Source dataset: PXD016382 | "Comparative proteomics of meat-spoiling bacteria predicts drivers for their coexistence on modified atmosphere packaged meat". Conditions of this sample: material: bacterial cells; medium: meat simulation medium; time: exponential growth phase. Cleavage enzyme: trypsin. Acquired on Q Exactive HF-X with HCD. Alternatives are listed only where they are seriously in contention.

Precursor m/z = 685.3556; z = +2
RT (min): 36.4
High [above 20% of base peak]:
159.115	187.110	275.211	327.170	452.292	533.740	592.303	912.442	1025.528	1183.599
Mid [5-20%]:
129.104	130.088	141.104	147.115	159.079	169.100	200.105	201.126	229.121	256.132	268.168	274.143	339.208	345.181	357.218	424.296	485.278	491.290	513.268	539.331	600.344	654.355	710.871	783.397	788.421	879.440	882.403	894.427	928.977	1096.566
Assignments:
y1 +K: 147.115
y2 +K: 275.211
y4 +TD: 491.290
y5 +Y: 654.355
y6 +E: 783.397
y7 +E: 912.442
y8 +L: 1025.528
y8^2+: 513.268
y9 +A: 1096.566
y10 +S: 1183.599
y10^2+: 592.303
b2 +SV: 187.110
b3 +S: 274.143
b4 +A: 345.181
y1-H2O: 129.104
y1-NH3: 130.088
y7-H2O: 894.427
b2-H2O: 169.100
b3-H2O: 256.132
b4-H2O: 327.170
a2: 159.115
int. SA: 159.079
Candidates: {"SVSALEEYTDKK": "confident"}
Modified residues: none; Formula: C59H96N14O23; Precursor mass error: +14.1 ppm; Bond coverage: 9 of 11; From protein: dextransucrase (KIJ07_01180, A0ABS7V231)